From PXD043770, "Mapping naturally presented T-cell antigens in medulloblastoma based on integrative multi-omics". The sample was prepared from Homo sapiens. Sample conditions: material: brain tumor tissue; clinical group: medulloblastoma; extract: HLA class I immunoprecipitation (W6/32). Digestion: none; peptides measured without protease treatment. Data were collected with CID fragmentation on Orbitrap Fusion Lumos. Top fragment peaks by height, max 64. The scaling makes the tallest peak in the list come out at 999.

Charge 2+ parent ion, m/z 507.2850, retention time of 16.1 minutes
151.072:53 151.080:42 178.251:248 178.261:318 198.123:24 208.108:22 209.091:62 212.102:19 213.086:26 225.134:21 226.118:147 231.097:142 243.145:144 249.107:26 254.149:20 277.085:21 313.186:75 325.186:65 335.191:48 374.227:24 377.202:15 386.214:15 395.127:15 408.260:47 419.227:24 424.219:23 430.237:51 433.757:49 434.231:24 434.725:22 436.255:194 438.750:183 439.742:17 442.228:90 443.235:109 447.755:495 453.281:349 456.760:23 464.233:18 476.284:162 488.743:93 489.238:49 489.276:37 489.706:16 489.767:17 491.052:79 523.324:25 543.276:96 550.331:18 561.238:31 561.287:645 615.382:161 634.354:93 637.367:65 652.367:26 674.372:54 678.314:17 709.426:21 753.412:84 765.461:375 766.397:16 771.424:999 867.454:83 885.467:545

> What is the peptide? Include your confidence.
* KNPLPSKET [99%]

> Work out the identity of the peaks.
m/z 249.107: y2
m/z 377.202: y3
m/z 464.233: y4
m/z 561.287: y5
m/z 674.372: y6
m/z 771.424: y7
m/z 386.214: y7^2+
m/z 885.467: y8
m/z 443.235: y8^2+
m/z 243.145: b2
m/z 453.281: b4
m/z 550.331: b5
m/z 637.367: b6
m/z 765.461: b7
m/z 447.755: b8^2+
m/z 231.097: y2-H2O
m/z 543.276: y5-H2O
m/z 753.412: y7-H2O
m/z 867.454: y8-H2O
m/z 434.231: y8-H2O^2+
m/z 434.725: y8-NH3^2+
m/z 225.134: b2-H2O
m/z 226.118: b2-NH3
m/z 436.255: b4-NH3
m/z 374.227: b7-H2O^2+
m/z 438.750: b8-H2O^2+
m/z 212.102: internal NP
m/z 313.186: internal PSK
m/z 325.186: internal NPL
m/z 442.228: internal PSKE
m/z 523.324: internal PLPSK
m/z 652.367: internal PLPSKE

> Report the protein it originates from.
Thymosin beta-4 (TMSB4X, P62328), residues 26 to 34.

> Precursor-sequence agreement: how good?
Theoretical m/z 507.2849; mass error +0.1 ppm.